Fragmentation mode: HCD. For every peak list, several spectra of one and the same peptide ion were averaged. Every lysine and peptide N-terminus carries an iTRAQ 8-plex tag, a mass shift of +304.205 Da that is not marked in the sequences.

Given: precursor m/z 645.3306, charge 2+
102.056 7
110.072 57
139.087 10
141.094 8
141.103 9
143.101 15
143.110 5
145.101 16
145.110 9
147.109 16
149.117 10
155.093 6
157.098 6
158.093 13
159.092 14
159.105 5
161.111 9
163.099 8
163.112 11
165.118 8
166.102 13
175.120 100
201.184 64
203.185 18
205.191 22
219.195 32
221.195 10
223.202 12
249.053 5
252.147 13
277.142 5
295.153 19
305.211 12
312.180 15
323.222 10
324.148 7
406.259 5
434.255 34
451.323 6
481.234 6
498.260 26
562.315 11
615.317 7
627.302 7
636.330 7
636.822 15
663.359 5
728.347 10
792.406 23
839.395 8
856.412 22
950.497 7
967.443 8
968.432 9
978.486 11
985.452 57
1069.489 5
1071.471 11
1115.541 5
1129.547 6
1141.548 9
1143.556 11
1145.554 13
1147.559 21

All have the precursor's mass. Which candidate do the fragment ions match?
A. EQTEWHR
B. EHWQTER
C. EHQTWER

A: EQTEWHR. Looking at matched b and y ions, we get 12 for A, 4 for B and 4 for C.

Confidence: very strong, 99%
Assigned peaks: y1 +R = 175.12, y2 +H = 312.18, y3 +W = 498.26, y4 +E = 627.30, y5 +T = 728.35, y6 +Q = 856.41, b1 +E = 434.26, b2 +Q = 562.32, b3 +T = 663.36, b4 +E = 792.41, b5 +W = 978.49, b6 +H = 1115.54, y1-NH3 = 158.09, y2-NH3 = 295.15, y3-NH3 = 481.23, y6-NH3 = 839.40, a1 = 406.26, a5 = 950.50, parent-H2O++ = 636.33, parent-NH3++ = 636.82, int(WH) = 324.15, imm E = 102.06, imm H = 110.07, imm W = 159.09, whole tag = 305.21